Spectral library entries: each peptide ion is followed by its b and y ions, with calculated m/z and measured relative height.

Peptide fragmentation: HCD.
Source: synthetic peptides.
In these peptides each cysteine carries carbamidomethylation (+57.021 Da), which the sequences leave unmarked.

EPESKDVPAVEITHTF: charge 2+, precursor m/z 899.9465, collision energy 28
166.086 1 y1
227.103 6 b2
267.134 6 y2
356.145 4 b3
404.193 43 y3
443.177 4 b4
505.241 29 y4
571.272 4 b5
591.288 3 b11++
618.325 13 y5
647.830 1 b12++
678.862 4 y12++
686.299 10 b6
698.354 3 b13++
722.378 17 y13++
747.367 20 y6
766.883 10 b14++
785.368 39 b7
786.899 11 y14++
817.407 24 b15++
835.425 33 y15++
846.436 6 y7
882.420 36 b8
917.473 6 y8
953.457 3 b9
1014.525 100 y9
1052.526 6 b10
1113.594 14 y10
1181.568 6 b11
1228.621 26 y11
1294.652 6 b12
1356.716 6 y12
1395.700 7 b13
1443.748 6 y13
1572.790 1 y14

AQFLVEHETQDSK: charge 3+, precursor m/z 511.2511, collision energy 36
147.113 23 y1
200.103 73 b2
234.145 100 y2
239.119 5 y4++
347.171 7 b3
349.172 15 y3
422.693 35 y7++
477.230 9 y4
487.215 14 y8++
536.749 23 y9++
578.278 37 y5
593.291 15 y10++
666.825 10 y11++
707.321 30 y6
844.380 34 y7
973.422 24 y8
1072.491 18 y9
1185.575 2 y10

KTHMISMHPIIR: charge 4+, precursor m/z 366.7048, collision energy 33
175.119 23 y1
249.674 34 y4++
288.203 32 y2
318.203 14 y5++
349.686 1 b6++
367.209 7 b3
401.287 45 y3
412.223 1 y10+++
427.239 7 y7++
483.781 4 y8++
498.340 100 y4
549.302 2 y9++
635.399 13 y5
698.365 2 b6
766.439 3 y6
853.471 9 y7

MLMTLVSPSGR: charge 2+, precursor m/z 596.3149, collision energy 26
245.132 65 b2
358.208 2 y7++
376.172 13 b3
408.732 2 y8++
416.225 28 y4
474.253 12 y9++
477.220 16 b4
503.257 81 y5
530.795 1 y10++
590.304 13 b5
602.326 100 y6
689.372 6 b6
715.410 36 y7
776.404 2 b7
816.457 47 y8
947.498 39 y9
1060.582 3 y10

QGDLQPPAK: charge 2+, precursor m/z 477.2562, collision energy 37
147.113 13 y1
186.087 2 b2
218.150 9 y2
301.114 3 b3
315.203 40 y3
412.255 100 y4
414.198 3 b4
540.314 2 y5
653.398 2 y6
768.425 2 y7
825.446 2 y8

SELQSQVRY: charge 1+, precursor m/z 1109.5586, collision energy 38
217.082 100 b2
330.166 59 b3
338.182 12 y2
437.251 9 y3
458.225 33 b4
545.257 20 b5
565.309 14 y4
652.341 11 y5
772.384 8 b7
893.484 42 y7
928.485 25 b8

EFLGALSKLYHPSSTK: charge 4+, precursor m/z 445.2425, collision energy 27
147.113 4 y1
260.142 15 y5++
277.118 2 b2
328.672 2 y6++
383.208 3 y10+++
420.903 14 y11+++
422.225 2 y4
444.582 10 y12+++
463.589 100 y13+++
466.745 4 y8++
501.284 34 y14+++
519.277 28 y5
530.793 6 y9++
574.309 24 y10++
630.343 1 b11++
630.851 16 y11++
631.345 11 b6
656.336 3 y6
666.370 5 y12++
694.880 17 y13++
819.400 4 y7
932.484 3 y8